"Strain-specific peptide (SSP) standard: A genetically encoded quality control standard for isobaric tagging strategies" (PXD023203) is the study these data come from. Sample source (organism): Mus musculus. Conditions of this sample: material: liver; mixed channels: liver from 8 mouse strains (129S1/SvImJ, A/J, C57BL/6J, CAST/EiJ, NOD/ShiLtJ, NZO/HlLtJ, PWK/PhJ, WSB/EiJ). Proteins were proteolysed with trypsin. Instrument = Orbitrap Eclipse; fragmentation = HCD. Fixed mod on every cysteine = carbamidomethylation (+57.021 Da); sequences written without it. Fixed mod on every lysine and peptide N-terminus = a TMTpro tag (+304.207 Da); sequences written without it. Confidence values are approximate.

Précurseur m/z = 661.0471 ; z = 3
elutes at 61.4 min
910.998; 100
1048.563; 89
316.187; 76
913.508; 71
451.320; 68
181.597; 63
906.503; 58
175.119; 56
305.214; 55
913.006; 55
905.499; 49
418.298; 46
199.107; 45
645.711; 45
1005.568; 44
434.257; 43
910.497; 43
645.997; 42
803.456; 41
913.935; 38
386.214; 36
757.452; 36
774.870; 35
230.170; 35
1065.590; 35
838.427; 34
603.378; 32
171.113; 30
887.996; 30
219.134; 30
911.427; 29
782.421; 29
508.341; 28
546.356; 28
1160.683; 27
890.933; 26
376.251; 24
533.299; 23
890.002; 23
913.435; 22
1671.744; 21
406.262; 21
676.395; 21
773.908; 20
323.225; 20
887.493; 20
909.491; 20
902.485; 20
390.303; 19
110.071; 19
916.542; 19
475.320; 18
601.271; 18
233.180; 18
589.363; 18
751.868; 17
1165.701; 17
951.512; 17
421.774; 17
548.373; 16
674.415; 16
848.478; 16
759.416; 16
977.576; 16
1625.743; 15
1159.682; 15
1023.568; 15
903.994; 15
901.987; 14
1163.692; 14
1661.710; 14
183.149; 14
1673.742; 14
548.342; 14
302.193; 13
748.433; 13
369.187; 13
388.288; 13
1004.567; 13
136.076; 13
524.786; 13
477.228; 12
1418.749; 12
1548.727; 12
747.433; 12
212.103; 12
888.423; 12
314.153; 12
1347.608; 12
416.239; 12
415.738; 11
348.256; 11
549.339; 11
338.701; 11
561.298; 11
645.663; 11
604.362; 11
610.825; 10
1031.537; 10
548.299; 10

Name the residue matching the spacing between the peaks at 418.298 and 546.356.
The residue mass of glutamine (Q) is 128.059, which matches the gap of 128.058.

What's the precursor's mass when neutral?
1980.119 Da [(m/z − 1.00728) × 3].

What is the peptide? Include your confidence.
IQGAT[Formyl]IPINQARPNR
Conf.: 0.90
Alternatives: none close

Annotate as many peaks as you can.
175.119 y1 | 386.214 y3 | 1065.590 y9 | 533.299 y9++ | 782.421 y14++ | 418.298 b1 | 546.356 b2 | 603.378 b3 | 674.415 b4 | 803.456 b5 | 916.542 b6 | 369.187 y3-NH3 | 838.427 y7-NH3 | 951.512 y8-NH3 | 1048.563 y9-NH3 | 524.786 y9-NH3++ | 1418.749 y13-NH3 | 773.908 y14-NH3++ | 390.303 a1 | 305.214 whole tag

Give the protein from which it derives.
Cytosolic 10-formyltetrahydrofolate dehydrogenase (Aldh1l1, Q8R0Y6), residues 540 to 554.

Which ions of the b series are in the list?
b1, b2, b3, b4, b5 and b6.

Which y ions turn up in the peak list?
y1, y3, y9 and y14.